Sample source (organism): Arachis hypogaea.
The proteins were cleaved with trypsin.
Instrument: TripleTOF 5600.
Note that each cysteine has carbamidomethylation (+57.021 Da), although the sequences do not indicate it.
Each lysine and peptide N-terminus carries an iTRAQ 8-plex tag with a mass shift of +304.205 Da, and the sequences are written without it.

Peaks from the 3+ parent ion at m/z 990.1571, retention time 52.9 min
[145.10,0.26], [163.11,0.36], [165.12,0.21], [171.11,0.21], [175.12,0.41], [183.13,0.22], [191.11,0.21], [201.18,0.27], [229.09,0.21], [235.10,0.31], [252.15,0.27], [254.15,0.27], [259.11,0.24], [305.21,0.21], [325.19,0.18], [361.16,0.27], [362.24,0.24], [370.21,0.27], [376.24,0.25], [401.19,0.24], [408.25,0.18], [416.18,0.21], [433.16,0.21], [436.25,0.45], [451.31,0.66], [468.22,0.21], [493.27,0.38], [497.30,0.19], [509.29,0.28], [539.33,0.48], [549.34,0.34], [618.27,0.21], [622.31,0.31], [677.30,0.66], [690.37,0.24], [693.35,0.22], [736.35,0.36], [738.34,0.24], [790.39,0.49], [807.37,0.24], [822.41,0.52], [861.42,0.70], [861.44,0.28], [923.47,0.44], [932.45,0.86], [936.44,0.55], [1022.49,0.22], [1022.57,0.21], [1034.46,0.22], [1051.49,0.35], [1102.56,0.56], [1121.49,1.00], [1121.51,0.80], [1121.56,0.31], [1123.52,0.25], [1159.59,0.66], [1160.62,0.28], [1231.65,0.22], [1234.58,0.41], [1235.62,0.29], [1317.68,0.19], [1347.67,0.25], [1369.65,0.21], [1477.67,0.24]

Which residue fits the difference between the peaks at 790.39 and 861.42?
A difference of 71.03 is observed; it matches alanine (A), residue mass 71.04.

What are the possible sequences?
GMENAENAILSGCSAGGLAAILNCDR (0.99)

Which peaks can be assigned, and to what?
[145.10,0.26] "?", [163.11,0.36] "?", [165.12,0.21] "?", [171.11,0.21] "?", [175.12,0.41] "y1", [183.13,0.22] "?", [191.11,0.21] "?", [201.18,0.27] "?", [229.09,0.21] "?", [235.10,0.31] "?", [252.15,0.27] "?", [254.15,0.27] "?", [259.11,0.24] "?", [305.21,0.21] "cleaved tag", [325.19,0.18] "?", [361.16,0.27] "?", [362.24,0.24] "b1", [370.21,0.27] "?", [376.24,0.25] "?", [401.19,0.24] "?", [408.25,0.18] "?", [416.18,0.21] "?", [433.16,0.21] "y3-NH3", [436.25,0.45] "?", [451.31,0.66] "?", [468.22,0.21] "?", [493.27,0.38] "b2", [497.30,0.19] "?", [509.29,0.28] "?", [539.33,0.48] "?", [549.34,0.34] "?", [618.27,0.21] "?", [622.31,0.31] "b3", [677.30,0.66] "y5", [690.37,0.24] "?", [693.35,0.22] "?", [736.35,0.36] "b4", [738.34,0.24] "?", [790.39,0.49] "y6", [807.37,0.24] "?", [822.41,0.52] "?", [861.42,0.70] "y7", [861.44,0.28] "?", [923.47,0.44] "?", [932.45,0.86] "y8", [936.44,0.55] "b6", [1022.49,0.22] "?", [1022.57,0.21] "?", [1034.46,0.22] "?", [1051.49,0.35] "?", [1102.56,0.56] "y10", [1121.49,1.00] "?", [1121.51,0.80] "b8", [1121.56,0.31] "?", [1123.52,0.25] "?", [1159.59,0.66] "y11", [1160.62,0.28] "?", [1231.65,0.22] "?", [1234.58,0.41] "b9", [1235.62,0.29] "?", [1317.68,0.19] "y13", [1347.67,0.25] "b10", [1369.65,0.21] "?", [1477.67,0.24] "y14"

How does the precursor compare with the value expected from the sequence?
Using the theoretical m/z of 990.1458, one obtains an error of +11.4 ppm.

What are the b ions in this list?
b1, b2, b3, b4, b6, b8, b9 and b10.